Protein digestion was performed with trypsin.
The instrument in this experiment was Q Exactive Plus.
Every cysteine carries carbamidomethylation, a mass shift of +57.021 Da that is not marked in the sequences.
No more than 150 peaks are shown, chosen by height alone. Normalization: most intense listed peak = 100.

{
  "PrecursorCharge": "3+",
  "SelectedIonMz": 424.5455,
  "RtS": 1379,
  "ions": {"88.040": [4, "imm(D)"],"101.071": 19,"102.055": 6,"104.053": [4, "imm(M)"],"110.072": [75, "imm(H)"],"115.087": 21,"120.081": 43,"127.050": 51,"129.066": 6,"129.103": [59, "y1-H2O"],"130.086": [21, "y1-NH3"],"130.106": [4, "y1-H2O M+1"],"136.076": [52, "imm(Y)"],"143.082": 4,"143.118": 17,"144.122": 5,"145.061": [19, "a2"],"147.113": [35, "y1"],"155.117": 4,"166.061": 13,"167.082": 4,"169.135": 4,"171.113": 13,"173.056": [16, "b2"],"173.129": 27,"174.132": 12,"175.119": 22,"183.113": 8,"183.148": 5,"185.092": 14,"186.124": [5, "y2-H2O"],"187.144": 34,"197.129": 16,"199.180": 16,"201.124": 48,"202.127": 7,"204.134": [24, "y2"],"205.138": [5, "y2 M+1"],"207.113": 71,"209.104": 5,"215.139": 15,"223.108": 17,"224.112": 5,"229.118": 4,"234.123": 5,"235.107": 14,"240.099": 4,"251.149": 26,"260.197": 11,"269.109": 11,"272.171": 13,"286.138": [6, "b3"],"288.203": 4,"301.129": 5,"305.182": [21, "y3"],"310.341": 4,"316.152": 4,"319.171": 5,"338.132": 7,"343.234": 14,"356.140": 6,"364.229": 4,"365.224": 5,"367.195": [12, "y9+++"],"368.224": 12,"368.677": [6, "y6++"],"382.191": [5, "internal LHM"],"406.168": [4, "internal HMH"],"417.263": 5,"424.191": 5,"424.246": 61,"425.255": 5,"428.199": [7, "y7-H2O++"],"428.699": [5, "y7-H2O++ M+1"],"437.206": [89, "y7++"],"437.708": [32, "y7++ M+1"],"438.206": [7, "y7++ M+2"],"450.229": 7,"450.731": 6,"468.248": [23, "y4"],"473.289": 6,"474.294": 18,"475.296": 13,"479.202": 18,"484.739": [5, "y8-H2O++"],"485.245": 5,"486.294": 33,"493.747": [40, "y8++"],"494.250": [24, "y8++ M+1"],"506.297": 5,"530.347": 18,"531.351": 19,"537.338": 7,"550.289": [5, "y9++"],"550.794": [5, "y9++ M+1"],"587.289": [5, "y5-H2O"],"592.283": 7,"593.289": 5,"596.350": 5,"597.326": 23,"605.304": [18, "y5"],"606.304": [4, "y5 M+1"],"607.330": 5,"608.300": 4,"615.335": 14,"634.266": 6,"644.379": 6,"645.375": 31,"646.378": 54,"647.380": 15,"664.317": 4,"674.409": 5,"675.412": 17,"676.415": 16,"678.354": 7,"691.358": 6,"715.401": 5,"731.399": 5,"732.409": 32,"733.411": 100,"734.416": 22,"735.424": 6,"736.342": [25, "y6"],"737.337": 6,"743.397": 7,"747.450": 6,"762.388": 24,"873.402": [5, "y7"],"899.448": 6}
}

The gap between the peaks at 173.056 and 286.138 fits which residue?
A gap of 113.082 fits leucine or isoleucine (L/I), residue mass 113.084.

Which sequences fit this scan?
GDLLHMHYTGK
Chance of being right: 0.99